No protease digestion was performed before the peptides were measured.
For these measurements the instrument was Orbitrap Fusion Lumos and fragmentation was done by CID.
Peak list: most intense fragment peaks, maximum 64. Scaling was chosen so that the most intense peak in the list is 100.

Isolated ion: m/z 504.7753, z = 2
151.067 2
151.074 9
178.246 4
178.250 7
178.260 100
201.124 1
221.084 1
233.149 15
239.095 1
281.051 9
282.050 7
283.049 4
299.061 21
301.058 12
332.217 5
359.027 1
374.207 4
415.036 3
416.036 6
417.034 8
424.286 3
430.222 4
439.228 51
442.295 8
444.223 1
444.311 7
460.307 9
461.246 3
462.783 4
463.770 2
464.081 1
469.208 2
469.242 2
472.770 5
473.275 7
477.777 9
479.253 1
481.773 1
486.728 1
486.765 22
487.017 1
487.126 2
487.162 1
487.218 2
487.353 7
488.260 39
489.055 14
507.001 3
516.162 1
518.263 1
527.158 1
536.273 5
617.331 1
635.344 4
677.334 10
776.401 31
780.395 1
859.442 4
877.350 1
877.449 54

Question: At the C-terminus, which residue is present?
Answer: Leucine or isoleucine, i.e. L/I.

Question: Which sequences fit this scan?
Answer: LPYVGM[Oxidation]VTI
Confidence: 99%
Other candidates: none

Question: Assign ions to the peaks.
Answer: 233.149 = y2 +TI, 332.217 = y3 +V, 479.253 = y4 +M[Oxidation], 536.273 = y5 +G, 635.344 = y6 +V, 374.207 = b3 +LPY, 473.275 = b4 +V, 677.334 = b6 +GM[Oxidation], 776.401 = b7 +V, 877.449 = b8 +T, 461.246 = y4-H2O, 518.263 = y5-H2O, 617.331 = y6-H2O, 780.395 = y7-H2O, 859.442 = b8-H2O

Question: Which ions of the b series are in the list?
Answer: b3, b4, b6, b7 and b8.

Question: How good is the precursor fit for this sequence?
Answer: m/z calculated: 504.7754. Resulting error: -0.1 ppm.

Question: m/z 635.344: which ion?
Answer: That's y6 at m/z 635.344, in other words the last 6 residues (VGMVTI), charge 1+.